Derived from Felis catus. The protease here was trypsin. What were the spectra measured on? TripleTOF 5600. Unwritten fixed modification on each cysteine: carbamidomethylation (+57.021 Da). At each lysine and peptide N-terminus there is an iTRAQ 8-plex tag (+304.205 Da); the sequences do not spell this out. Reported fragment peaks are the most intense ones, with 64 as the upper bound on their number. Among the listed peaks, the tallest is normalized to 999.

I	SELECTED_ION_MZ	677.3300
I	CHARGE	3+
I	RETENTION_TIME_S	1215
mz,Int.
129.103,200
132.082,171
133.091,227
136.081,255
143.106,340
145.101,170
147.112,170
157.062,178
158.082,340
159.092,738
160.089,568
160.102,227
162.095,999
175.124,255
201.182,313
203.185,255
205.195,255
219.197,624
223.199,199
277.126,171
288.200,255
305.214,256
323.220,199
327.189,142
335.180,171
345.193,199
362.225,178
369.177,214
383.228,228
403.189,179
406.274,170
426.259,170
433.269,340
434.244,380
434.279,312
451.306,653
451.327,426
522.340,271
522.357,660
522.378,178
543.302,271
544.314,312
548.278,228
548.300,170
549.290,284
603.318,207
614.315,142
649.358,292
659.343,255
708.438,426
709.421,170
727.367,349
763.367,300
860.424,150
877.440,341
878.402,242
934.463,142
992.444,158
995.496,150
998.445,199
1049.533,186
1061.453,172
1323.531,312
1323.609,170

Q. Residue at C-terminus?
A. The residue is lysine (K).

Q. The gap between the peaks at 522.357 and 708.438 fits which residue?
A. The gap is 186.081, which matches tryptophan (W), residue mass 186.079.

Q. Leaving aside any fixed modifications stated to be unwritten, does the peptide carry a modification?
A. No, none.

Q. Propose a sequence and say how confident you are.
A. ENTGGNNSEDWAK
Match confidence: 90%
Lower-ranked matches: -

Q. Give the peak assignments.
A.
imm(W)	159.092
cleaved tag	305.214
y1	451.327
y2	522.357
b2	548.300
b3	649.358
y3	708.438
b6-NH3	860.424
b6	877.440